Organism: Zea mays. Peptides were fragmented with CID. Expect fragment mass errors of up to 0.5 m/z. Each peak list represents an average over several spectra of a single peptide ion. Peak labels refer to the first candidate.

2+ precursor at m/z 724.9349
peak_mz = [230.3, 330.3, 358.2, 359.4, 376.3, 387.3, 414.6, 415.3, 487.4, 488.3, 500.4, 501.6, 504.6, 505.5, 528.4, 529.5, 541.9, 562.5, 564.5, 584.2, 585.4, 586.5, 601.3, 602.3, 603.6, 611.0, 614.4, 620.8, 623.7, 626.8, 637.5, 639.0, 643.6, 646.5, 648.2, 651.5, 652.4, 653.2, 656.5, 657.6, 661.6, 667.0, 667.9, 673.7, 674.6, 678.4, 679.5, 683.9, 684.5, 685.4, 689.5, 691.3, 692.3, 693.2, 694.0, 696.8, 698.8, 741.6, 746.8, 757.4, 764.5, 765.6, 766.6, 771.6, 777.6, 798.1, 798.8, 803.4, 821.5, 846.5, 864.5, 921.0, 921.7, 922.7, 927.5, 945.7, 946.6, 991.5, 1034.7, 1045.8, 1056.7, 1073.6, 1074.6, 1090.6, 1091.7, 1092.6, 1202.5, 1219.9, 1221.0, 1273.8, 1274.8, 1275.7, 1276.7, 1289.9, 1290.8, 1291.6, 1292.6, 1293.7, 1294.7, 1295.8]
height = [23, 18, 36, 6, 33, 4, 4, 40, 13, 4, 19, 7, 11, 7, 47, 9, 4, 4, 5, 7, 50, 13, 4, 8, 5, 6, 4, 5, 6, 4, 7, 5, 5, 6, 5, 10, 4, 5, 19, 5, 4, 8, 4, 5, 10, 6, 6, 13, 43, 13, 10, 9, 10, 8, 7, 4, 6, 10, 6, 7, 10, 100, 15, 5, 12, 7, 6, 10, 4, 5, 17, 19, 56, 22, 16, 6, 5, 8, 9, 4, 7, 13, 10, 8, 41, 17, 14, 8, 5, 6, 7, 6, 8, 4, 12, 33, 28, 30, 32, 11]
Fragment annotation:
330.3	a1
358.2	b1
359.4	b1 M+1
376.3	y1
387.3	a2
415.3	b2
487.4	y2-17
488.3	y2-17 M+1
500.4	a3
504.6	y2
528.4	b3
529.5	b3 M+1
585.4	b4
586.5	b4 M+1
651.5	y3
652.4	y3 M+1
684.5	b5
685.4	b5 M+1
741.6	b6
765.6	y5
766.6	y5 M+1
864.5	y6
921.7	y7
922.7	y7 M+1
927.5	b8-18
945.7	b8
1034.7	y8
1073.6	b9
1074.6	b9 M+1
1091.7	y9
1092.6	y9 M+1
What it could be:
1. (+229.16)-QGIGVGGFQK(+229.16), very strong
Matched intensity: 54%
Order taken from the database: none